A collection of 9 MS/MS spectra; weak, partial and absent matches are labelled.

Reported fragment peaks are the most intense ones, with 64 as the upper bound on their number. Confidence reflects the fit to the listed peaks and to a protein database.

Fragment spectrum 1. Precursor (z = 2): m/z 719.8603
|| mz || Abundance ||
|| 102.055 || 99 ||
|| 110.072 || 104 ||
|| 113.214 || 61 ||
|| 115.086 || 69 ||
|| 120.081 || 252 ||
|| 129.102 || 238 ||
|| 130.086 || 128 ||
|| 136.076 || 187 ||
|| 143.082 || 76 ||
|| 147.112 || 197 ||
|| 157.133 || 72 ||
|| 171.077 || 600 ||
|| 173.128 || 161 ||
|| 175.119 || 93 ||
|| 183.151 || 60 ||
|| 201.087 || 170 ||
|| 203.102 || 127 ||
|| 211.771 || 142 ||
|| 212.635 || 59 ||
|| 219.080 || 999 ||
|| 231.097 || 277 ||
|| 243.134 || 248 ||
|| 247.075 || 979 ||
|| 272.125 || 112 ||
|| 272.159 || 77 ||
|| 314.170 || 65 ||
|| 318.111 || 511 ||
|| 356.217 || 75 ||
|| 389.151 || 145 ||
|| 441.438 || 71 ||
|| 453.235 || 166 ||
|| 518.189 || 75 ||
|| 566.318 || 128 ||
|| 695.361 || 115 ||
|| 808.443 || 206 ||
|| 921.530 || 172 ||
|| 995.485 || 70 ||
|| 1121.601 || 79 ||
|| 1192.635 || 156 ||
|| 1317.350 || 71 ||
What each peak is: immonium E at 102.055, internal-AA-CO at 115.086, y1-H2O+ at 129.102, y1-NH3+ at 130.086, immonium Y at 136.076, internal-AA at 143.082, y1+ at 147.112, internal-AE at 201.087, a2+ at 219.080, internal-EI at 243.134, b2+ at 247.075, internal-AAE at 272.125, y2-H2O+ at 272.159, internal-AEI at 314.170, b3+ at 318.111, internal-EII at 356.217, b4+ at 389.151, y3+ at 453.235, b5+ at 518.189, y4+ at 566.318, y5+ at 695.361, y6+ at 808.443, y7+ at 921.530, y9+ at 1121.601, y10+ at 1192.635
What it could be: {"DMAAEIIELYE(me)K": "90%"}
Theoretical neutral mass: 1437.7061 Da | Source protein: Lichenan-specific phosphotransferase enzyme IIA component (licA, P46319)

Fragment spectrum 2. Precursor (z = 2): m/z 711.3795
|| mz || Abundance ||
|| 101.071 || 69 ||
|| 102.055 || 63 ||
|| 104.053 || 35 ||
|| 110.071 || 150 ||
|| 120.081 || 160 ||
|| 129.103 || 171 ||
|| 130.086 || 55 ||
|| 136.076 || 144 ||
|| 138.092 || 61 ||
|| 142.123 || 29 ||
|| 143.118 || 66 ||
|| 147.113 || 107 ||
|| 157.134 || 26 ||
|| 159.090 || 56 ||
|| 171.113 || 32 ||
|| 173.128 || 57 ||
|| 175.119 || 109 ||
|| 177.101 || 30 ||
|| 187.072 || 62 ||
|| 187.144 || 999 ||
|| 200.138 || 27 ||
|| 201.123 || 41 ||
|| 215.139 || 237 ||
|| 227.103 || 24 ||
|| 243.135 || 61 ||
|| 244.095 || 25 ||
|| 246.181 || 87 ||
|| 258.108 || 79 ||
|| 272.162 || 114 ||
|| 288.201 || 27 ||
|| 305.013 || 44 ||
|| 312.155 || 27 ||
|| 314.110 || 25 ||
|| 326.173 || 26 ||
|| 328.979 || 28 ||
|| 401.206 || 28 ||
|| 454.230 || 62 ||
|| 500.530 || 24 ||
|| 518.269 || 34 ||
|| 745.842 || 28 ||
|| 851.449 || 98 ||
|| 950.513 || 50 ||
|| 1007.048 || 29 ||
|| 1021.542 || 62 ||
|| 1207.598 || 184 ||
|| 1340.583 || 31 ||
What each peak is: immonium E at 102.055, immonium F at 120.081, y1-H2O+ at 129.103, y1-NH3+ at 130.086, internal-LG-CO at 143.118, y1+ at 147.113, internal-LG at 171.113, internal-GE at 187.072, a2+ at 187.144, b2+ at 215.139, internal-VE(me) at 243.135, y2+ at 246.181, internal-GEA at 258.108, b3+ at 272.162, b4+ at 401.206, b5-H2O+ at 454.230, y7+ at 851.449, y8+ at 950.513, y9+ at 1021.542, y11+ at 1207.598
What it could be: {"TLGEAVSFVE(me)EVK": "45%", "TLGEAVSFVEE(me)VK": "45%", "something else": "10%"}
The site of the modification is ambiguous.
Source protein: Triosephosphate isomerase (tpiA, P27876)

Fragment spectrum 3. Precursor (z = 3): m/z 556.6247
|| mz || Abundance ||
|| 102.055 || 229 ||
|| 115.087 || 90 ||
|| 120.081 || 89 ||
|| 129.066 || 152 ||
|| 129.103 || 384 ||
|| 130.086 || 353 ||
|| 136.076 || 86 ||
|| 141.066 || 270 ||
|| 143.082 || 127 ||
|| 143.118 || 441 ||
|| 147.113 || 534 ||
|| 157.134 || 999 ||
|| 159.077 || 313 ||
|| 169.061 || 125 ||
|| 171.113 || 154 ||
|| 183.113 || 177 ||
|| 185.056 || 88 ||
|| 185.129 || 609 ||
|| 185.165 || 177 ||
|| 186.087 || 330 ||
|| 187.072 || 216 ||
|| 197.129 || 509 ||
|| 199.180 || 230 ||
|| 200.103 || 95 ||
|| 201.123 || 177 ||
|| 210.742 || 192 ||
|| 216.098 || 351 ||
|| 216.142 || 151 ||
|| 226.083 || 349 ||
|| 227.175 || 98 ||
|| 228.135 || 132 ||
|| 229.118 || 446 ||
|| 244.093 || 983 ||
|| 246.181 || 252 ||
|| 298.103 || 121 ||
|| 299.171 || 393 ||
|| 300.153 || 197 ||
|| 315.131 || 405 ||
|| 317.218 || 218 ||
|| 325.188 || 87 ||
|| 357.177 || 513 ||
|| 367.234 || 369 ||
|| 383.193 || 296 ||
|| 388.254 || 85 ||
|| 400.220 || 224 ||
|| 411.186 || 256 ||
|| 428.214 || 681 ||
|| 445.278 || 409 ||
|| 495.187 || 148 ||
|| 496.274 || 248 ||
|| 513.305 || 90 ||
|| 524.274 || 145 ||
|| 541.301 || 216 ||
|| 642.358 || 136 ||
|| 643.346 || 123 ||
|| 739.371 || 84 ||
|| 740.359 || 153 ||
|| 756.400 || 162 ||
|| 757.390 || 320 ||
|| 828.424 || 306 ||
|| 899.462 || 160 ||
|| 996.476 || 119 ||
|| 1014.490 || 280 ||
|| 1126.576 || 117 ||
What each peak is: immonium E at 102.055, internal-AA-CO at 115.087, internal-GA at 129.066, y1-H2O+ at 129.103, y1-NH3+ at 130.086, internal-AN(-nh3)-CO at 141.066, internal-AA at 143.082, internal-AV-CO at 143.118, y1+ at 147.113, a2+ at 157.134, internal-TG at 159.077, internal-AN(-nh3) at 169.061, internal-AV at 171.113, b2+ at 185.129, internal-AN at 186.087, internal-DA at 187.072, internal-IL-CO at 199.180, internal-GAA at 200.103, internal-LD-CO at 201.123, internal-NT at 216.098, internal-NE-H2O at 226.083, internal-IL at 227.175, internal-LD at 229.118, internal-NE at 244.093, y2+ at 246.181, b3+ at 299.171, internal-LDA at 300.153, internal-ANE at 315.131, y3+ at 317.218, internal-NEI at 357.177, y4+ at 388.254, a4+ at 400.220, b4-NH3+ at 411.186, b4+ at 428.214, y5+ at 445.278, a5+ at 513.305, b5-NH3+ at 524.274, b5+ at 541.301, y7-H2O+ at 642.358, y7-NH3+ at 643.346, y8-H2O+ at 739.371, y8-NH3+ at 740.359, y8+ at 757.390, y9+ at 828.424, y10+ at 899.462, y11-H2O+ at 996.476, y11+ at 1014.490
What it could be: {"LANEILDAAN(-nh3)NTGAAVK": "35%", "LANEILDAANN(-nh3)TGAAVK": "35%", "something else": "30%"}
The site of the modification is ambiguous.

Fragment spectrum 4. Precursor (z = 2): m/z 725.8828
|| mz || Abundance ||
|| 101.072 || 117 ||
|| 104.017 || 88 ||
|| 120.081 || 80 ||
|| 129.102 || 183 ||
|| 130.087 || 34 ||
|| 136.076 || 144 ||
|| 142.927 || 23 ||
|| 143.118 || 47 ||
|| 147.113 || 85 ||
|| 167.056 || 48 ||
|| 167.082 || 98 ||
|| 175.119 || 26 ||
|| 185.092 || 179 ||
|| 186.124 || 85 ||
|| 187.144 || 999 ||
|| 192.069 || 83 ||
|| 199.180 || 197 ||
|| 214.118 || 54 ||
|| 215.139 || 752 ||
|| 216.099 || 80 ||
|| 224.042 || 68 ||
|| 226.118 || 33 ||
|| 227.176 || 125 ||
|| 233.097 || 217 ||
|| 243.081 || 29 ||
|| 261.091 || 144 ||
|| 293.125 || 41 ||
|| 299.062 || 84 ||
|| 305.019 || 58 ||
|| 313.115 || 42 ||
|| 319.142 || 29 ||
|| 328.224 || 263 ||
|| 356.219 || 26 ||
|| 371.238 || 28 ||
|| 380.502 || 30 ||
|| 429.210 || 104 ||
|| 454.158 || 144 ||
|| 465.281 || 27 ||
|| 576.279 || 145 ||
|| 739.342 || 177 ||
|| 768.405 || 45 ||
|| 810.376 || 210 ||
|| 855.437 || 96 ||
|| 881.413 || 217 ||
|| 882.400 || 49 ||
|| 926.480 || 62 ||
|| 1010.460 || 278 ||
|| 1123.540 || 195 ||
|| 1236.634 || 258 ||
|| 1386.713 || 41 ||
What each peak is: immonium Q at 101.072, immonium F at 120.081, y1-H2O+ at 129.102, y1-NH3+ at 130.087, immonium Y at 136.076, y1+ at 147.113, a2+ at 187.144, internal-IL-CO at 199.180, b2+ at 215.139, internal-IL at 227.176, b3+ at 328.224, internal-LLE at 356.219, y4+ at 429.210, y5+ at 576.279, y6+ at 739.342, y7+ at 810.376, y8+ at 881.413, y9+ at 1010.460, y10+ at 1123.540, y11+ at 1236.634
What it could be: {"TILLEAAYFN(-nh3)GQK": "65%", "TILLEAAYFNGQ(-nh3)K": "10%", "something else": "25%"}
The site of the modification is ambiguous.

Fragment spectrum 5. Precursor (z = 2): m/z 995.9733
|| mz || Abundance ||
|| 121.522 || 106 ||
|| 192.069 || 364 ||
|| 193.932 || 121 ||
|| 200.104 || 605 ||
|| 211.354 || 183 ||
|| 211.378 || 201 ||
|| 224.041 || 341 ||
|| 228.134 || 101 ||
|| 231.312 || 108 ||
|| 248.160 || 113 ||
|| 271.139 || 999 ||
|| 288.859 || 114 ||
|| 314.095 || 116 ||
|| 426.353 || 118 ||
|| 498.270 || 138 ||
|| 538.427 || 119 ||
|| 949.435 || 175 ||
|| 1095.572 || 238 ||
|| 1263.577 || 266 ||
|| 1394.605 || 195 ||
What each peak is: b2+ at 200.104, internal-VQ at 228.134, y2+ at 248.160, b3+ at 271.139, b6+ at 498.270, y8+ at 949.435, y12+ at 1263.577, y13+ at 1394.605
What it could be: {"AQAVAGVMGGAESE(me)VQEDTK": "15%", "AQAVAGVMGGAESEVQE(me)DTK": "15%", "AQAVAGVMGGAESEVQED(me)TK": "5%", "something else": "65%"}
The site of the modification is ambiguous.

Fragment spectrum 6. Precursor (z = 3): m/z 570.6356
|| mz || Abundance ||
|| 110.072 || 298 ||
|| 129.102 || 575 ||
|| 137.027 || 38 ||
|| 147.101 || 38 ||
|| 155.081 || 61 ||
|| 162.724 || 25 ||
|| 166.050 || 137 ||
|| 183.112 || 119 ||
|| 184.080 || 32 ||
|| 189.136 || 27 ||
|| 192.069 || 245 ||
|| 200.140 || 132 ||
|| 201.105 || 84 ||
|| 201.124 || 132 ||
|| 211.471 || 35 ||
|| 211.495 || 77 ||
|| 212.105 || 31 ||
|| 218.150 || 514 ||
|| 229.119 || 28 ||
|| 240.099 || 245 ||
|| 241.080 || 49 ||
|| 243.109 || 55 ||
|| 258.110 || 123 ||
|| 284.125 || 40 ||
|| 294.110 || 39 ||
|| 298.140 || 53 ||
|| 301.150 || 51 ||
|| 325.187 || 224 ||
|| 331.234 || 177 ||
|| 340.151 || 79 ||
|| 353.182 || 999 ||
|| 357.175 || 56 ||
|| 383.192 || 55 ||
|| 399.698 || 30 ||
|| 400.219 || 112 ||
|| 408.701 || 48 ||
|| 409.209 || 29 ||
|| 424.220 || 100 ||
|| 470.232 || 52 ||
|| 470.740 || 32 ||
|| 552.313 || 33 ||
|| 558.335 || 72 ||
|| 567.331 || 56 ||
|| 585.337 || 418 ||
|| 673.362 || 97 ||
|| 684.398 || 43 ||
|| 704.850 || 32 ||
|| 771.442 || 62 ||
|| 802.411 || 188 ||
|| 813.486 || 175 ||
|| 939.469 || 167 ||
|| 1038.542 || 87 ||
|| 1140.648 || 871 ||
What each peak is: immonium H at 110.072, y1+ at 189.136, y8++ at 470.232, y5+ at 558.335, y6+ at 673.362, b13++ at 704.850, b7+ at 771.442, y7+ at 802.411, y8+ at 939.469, y9+ at 1038.542
What it could be: {"KTNQTVVHEDNAAIR(me)": "40%", "something else": "60%"}

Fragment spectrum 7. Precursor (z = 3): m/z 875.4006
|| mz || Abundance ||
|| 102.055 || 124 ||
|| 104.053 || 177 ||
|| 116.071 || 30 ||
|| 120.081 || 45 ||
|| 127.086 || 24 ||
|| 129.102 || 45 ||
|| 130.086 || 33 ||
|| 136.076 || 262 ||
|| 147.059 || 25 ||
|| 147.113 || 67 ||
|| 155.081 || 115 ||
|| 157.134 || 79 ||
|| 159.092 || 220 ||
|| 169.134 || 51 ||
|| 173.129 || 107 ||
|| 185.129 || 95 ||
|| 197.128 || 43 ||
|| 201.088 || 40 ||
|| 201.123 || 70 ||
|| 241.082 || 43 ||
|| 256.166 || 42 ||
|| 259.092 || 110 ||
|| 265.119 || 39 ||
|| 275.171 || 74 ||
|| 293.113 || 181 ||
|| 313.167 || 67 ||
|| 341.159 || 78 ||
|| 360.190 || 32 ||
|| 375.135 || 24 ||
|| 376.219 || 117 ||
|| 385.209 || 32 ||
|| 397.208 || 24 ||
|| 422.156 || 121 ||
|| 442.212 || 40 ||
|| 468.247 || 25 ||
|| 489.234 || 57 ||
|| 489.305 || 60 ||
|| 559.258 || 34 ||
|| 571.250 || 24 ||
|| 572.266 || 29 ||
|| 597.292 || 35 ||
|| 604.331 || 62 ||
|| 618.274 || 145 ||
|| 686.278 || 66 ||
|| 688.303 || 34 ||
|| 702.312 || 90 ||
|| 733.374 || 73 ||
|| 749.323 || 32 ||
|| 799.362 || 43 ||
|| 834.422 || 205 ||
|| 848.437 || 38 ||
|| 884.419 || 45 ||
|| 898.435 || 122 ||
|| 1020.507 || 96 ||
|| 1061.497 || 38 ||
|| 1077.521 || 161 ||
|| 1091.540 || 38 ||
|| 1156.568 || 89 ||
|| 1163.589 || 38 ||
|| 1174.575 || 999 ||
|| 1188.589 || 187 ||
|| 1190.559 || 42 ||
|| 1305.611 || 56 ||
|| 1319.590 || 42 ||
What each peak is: immonium E at 102.055, immonium M at 104.053, internal-PG-CO at 127.086, y1-H2O+ at 129.102, y1-NH3+ at 130.086, immonium Y at 136.076, y1+ at 147.113, internal-PG at 155.081, a2+ at 157.134, immonium W at 159.092, internal-PV-CO at 169.134, b2+ at 185.129, internal-PV at 197.128, internal-AE at 201.088, y2-NH3+ at 201.123, internal-EE-H2O at 241.082, b3+ at 256.166, internal-EE at 259.092, internal-YE-CO at 265.119, y3+ at 275.171, internal-YE at 293.113, internal-PGW at 341.159, internal-PVY at 360.190, internal-AEC[+71.0371] at 375.135, y4+ at 376.219, b4+ at 385.209, internal-YEE at 422.156, internal-PGWT at 442.212, internal-PVYE at 489.234, y5+ at 489.305, b5+ at 559.258, internal-PGWTE at 571.250, y6+ at 604.331, internal-PVYEE at 618.274, internal-PGWTED at 686.278, b6+ at 702.312, y7+ at 733.374, internal-PVYEEM at 749.323, b7+ at 799.362, y8+ at 834.422, b8+ at 898.435, y9+ at 1020.507, b9+ at 1061.497, y10+ at 1077.521, y11-H2O+ at 1156.568, y11+ at 1174.575, y12+ at 1305.611, b11+ at 1319.590
What it could be: {"ALAEC[+71.0371]E[+14.0157]PVYEEMPGWTEDITGAK": "40%", "something else": "60%"}

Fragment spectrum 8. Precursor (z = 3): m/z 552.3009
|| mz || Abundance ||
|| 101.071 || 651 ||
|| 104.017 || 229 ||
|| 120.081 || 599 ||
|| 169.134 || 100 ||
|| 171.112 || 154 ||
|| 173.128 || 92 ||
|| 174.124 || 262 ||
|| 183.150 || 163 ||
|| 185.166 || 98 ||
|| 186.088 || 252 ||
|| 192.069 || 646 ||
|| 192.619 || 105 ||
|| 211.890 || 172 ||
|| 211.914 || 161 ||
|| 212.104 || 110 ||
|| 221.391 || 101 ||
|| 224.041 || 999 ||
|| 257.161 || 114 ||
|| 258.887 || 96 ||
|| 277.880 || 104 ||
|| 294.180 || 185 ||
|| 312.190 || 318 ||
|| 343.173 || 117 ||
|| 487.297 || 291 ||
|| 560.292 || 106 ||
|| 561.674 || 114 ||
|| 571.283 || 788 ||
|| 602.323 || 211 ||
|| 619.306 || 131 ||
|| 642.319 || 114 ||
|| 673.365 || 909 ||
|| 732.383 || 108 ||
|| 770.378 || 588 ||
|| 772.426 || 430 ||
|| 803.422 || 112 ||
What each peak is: immonium Q at 101.071, b3+ at 343.173, y4+ at 487.297, b5+ at 571.283, y5+ at 602.323, b6+ at 642.319, y6+ at 673.365, b7+ at 770.378, y7+ at 772.426
What it could be: {"RADLDAQLVADNIAR(me)": "70%", "RADLDAQLVAD(me)NIAR": "15%", "something else": "15%"}
The site of the modification is ambiguous.
Source protein: Small ribosomal subunit protein uS3 (rpsC, P21465)

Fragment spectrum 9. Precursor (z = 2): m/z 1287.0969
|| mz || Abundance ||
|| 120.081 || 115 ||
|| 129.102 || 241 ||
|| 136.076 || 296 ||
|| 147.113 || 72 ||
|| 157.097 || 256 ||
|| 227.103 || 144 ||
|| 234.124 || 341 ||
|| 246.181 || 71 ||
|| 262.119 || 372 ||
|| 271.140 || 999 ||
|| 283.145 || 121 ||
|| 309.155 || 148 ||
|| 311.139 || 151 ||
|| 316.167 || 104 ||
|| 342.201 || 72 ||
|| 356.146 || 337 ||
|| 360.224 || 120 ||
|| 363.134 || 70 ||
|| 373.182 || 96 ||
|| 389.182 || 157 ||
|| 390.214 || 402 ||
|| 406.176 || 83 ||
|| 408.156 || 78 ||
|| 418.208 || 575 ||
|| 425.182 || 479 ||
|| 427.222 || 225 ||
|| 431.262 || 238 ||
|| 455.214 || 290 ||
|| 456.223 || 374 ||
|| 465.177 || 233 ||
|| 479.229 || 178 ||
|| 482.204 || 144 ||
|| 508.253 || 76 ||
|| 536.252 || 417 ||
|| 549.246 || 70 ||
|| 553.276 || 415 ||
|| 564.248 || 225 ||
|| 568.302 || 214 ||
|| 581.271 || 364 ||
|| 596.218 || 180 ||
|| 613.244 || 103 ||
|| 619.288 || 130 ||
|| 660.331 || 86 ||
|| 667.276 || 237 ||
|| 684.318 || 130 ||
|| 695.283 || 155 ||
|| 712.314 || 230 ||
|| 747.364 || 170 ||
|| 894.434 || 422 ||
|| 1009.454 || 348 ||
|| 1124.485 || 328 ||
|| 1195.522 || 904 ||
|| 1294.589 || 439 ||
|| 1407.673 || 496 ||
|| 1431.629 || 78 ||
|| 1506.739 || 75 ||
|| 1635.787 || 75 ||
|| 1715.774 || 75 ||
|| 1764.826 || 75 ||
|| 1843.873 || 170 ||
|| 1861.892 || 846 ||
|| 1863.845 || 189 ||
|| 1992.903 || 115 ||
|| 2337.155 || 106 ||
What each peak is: no assignments
What it could be: unidentified

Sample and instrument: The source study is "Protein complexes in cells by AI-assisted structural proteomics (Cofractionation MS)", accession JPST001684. Sample origin: Bacillus subtilis subsp. subtilis str. 168. Digest: trypsin. The experiment used Q Exactive as its mass spectrometer.